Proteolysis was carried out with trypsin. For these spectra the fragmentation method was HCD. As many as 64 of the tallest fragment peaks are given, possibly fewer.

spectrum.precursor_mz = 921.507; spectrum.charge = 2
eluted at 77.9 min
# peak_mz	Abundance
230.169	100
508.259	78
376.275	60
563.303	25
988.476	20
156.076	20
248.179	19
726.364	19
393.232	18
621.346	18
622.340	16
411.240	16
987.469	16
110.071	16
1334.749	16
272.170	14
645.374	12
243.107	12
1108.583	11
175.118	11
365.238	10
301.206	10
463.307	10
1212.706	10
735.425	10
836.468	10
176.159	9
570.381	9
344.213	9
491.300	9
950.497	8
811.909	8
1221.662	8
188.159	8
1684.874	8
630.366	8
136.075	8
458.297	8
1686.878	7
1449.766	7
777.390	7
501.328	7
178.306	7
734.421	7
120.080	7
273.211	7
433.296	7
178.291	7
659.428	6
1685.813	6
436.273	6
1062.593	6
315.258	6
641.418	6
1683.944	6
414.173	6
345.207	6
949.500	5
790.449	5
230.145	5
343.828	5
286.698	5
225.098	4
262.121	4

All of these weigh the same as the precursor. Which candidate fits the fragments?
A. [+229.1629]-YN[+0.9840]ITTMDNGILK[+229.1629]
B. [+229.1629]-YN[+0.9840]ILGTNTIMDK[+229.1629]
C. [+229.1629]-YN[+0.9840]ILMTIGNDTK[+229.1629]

Candidate B. b and y ions matched to peaks: 7 for A, 13 for B and 9 for C.

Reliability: very strong, 99%
Identified fragments: 376.28 is y1+, 491.30 is y2+, 622.34 is y3+, 735.43 is y4+, 836.47 is y5+, 1108.58 is y8+, 1221.66 is y9+, 1334.75 is y10+, 1449.77 is y11+, 393.23 is b1+, 508.26 is b2+, 621.35 is b3+, 734.42 is b4+, 365.24 is a1+, 136.08 is immonium Y, 230.17 is cleaved tag